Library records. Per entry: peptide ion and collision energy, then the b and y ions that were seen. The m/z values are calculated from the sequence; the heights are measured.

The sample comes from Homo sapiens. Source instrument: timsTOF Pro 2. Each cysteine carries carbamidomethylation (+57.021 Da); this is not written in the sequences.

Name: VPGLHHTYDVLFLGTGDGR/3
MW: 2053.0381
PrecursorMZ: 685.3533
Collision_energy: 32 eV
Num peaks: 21
338.175 726 y7++
404.189 381 y4
504.293 430 b5
505.237 94 y5
510.749 999 b9++
560.283 788 b10++
562.258 408 y6
616.825 435 b11++
641.352 448 b6
675.342 699 y7
690.359 766 b12++
742.399 143 b7
775.412 578 b14++
822.410 385 y8
929.466 560 y17++
935.495 524 y9
1020.490 345 b9
1119.558 206 b10
1232.642 211 b11
1379.711 215 b12
1550.760 327 y14

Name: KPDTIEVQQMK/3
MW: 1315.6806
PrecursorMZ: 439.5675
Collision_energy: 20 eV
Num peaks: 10
278.153 552 y2
406.212 588 y3
442.230 614 b4
456.245 843 b8++
534.270 879 y4
555.314 999 b5
633.339 619 y5
684.356 624 b6
762.381 427 y6
783.425 962 b7

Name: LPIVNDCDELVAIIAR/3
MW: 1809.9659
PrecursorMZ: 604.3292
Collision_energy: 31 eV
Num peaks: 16
359.240 495 y3
423.297 514 b4
472.324 369 y4
537.340 327 b5
543.361 999 y5
642.430 882 y6
652.366 275 b6
755.514 388 y7
812.397 299 b7
849.448 644 y15++
884.556 177 y8
927.424 551 b8
999.583 336 y9
1056.467 845 b9
1169.551 261 b10
1339.656 420 b12

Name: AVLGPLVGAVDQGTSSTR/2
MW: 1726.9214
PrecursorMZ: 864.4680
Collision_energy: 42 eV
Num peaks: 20
276.167 517 y2
284.197 999 b3
341.218 792 b4
438.271 531 b5
450.231 468 y4
551.355 299 b6
608.300 502 y6
650.424 290 b7
707.445 622 b8
736.358 483 y7
778.482 685 b9
851.385 907 y8
877.551 154 b10
950.454 246 y9
1021.491 314 y10
1078.512 449 y11
1177.581 420 y12
1290.665 154 y13
1387.718 265 y14
1444.739 169 y15

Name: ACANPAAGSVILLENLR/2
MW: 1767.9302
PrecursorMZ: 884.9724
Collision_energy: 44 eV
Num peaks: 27
232.075 128 b2
288.203 63 y2
303.112 261 b3
402.246 164 y3
417.155 470 b4
514.208 174 b5
531.289 305 y4
585.245 265 b6
644.373 432 y5
656.282 303 b7
713.304 88 b8
757.457 460 y6
800.336 115 b9
870.541 478 y7
899.404 120 b10
969.609 161 y8
1012.488 107 b11
1056.641 288 y9
1113.663 999 y10
1125.572 54 b12
1184.700 443 y11
1238.656 37 b13
1255.737 201 y12
1352.790 555 y13
1367.699 5 b14
1466.833 47 y14
1537.870 4 y15